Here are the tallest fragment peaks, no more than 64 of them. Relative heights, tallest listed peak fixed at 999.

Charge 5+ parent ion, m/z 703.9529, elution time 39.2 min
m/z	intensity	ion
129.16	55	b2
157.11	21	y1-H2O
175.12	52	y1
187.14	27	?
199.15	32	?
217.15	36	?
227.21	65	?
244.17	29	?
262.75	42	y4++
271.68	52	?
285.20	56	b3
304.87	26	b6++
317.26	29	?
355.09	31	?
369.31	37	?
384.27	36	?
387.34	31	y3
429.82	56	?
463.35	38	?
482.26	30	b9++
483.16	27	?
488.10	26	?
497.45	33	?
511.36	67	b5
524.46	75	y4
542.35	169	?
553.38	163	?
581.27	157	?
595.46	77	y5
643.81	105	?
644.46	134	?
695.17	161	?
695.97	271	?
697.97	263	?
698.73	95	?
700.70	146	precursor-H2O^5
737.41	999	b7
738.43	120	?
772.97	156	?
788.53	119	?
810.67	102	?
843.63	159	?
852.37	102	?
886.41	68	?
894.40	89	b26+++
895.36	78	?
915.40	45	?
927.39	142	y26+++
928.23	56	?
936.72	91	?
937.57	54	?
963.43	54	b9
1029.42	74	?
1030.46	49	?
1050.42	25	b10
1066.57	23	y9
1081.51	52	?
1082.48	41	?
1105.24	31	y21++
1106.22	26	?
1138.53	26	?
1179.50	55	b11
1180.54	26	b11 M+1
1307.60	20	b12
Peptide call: AGRPEPEPESEQPAGRGPHGQGEVTEQLAHLVR
Probability: 99%
Modifications: none | Matched intensity: 38% | Bonds covered: 15 of 32 | Protein match: ubiquitinyl hydrolase 1 (Usp31, E9Q6Y8) | Observed mass: 3514.728 Da

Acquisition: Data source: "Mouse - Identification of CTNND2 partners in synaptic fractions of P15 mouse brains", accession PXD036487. This sample is of Mus musculus origin. Experimental condition: strain: Swiss; material: brain synaptic membrane fraction; time: postnatal day 15. The proteins had been digested by trypsin. Spectra were recorded on Orbitrap Fusion using HCD fragmentation. MS2 resolution: low (0.5 m/z tolerance).